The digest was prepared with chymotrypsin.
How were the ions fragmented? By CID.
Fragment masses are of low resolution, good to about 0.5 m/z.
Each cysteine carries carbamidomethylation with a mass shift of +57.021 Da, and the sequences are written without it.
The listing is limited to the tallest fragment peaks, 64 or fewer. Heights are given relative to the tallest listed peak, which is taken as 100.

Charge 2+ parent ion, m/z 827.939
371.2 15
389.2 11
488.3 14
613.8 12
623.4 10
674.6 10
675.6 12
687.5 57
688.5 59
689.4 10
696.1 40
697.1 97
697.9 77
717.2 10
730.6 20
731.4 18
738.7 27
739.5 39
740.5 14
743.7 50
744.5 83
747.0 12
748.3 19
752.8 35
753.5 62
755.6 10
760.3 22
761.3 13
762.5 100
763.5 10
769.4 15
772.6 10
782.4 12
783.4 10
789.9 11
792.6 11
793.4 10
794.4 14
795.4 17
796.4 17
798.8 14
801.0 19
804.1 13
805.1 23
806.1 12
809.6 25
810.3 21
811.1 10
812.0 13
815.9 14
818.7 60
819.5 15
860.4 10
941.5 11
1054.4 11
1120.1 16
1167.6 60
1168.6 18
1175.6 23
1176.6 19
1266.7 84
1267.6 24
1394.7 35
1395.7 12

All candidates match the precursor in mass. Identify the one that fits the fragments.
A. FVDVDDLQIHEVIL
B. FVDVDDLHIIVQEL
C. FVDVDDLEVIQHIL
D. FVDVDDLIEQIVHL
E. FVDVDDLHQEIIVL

FVDVDDLHIIVQEL, listed as B. For the b and y ions, the match counts are 2 for A, 10 for B, 3 for C, 3 for D and 3 for E.

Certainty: very high
Fragment matches:
m/z 371.2: y3-H2O
m/z 389.2: y3
m/z 488.3: y4
m/z 762.5: b13++
m/z 818.7: prec-H2O++
m/z 941.5: b8
m/z 1054.4: b9
m/z 1167.6: b10
m/z 1168.6: b10 iso1
m/z 1266.7: b11
m/z 1267.6: b11 iso1
m/z 1394.7: b12
m/z 1395.7: b12 iso1